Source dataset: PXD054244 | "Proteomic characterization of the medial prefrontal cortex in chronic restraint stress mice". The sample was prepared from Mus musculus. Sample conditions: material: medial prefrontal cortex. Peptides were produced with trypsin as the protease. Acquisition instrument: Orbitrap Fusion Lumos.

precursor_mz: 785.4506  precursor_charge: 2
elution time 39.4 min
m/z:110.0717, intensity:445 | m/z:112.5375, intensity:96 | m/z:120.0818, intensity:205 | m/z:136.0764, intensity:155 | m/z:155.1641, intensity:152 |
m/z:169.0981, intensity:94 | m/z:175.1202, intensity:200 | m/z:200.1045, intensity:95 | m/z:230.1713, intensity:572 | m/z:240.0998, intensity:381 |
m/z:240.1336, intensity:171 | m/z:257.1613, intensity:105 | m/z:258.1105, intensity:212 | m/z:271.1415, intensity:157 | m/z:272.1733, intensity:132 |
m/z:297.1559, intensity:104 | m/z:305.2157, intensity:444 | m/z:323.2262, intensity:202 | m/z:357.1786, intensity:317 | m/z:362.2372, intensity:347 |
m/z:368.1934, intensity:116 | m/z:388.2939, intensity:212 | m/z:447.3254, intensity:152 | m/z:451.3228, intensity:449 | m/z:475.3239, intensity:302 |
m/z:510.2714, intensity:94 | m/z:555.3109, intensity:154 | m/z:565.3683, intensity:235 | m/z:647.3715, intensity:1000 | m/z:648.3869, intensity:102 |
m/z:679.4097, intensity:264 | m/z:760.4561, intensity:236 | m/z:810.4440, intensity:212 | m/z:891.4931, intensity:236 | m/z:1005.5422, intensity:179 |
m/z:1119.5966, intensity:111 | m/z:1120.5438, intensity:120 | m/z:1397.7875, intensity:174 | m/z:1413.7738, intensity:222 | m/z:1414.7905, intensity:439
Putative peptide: (tmtpro)-GLGDIMNNK(tmtpro)
Est. probability: 99%
Chemical formula: C55[13C]14H118N14[15N]4O20S | Theoretical neutral mass: 1568.8842 Da | Mass error: +1.6 ppm | Cleavages seen: 7 of 8 | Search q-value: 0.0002
Explained peaks: 647.3715 b4; 451.3228 y1; 305.2157 tag ion; 362.2372 b1; 475.3239 b2; 679.4097 y3; 760.4561 b5; 891.4931 b6; 565.3683 y2; 810.4440 y4; 1005.5422 b7; 447.3254 a2; 1119.5966 b8